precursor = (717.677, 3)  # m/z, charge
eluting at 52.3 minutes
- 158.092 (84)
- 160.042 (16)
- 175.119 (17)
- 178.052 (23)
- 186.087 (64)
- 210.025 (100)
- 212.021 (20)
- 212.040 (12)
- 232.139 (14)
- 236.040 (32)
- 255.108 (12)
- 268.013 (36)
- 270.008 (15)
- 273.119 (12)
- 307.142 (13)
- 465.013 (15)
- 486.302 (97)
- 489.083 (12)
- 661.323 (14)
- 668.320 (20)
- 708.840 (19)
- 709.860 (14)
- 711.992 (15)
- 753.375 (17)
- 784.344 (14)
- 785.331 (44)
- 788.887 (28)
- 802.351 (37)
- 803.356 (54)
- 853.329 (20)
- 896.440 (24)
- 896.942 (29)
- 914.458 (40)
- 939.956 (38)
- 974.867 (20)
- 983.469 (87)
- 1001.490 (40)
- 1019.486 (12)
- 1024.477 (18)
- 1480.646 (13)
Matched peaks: y1 at 175.119, y4 at 486.302, y8 at 914.458, y9 at 1001.490, y13(2+) at 709.860, y14(2+) at 753.375, y15(2+) at 788.887, y17(2+) at 896.440, y18(2+) at 939.956, y19(2+) at 983.469, b2 at 186.087, b3 at 273.119, b3-H2O at 255.108, a2 at 158.092, y17(2+) iso1 at 896.942
Candidates, best first: {"NASSSQASTSTKSPSEDPLTR": "99%"}
Monoisotopic mass: 2150.0087 Da | Species: Homo sapiens | Observed mass: 2150.009 Da

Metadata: The study covers Homo sapiens and Mus musculus. Peptides were produced with trypsin as the protease. Mass spectrometer: Q Exactive.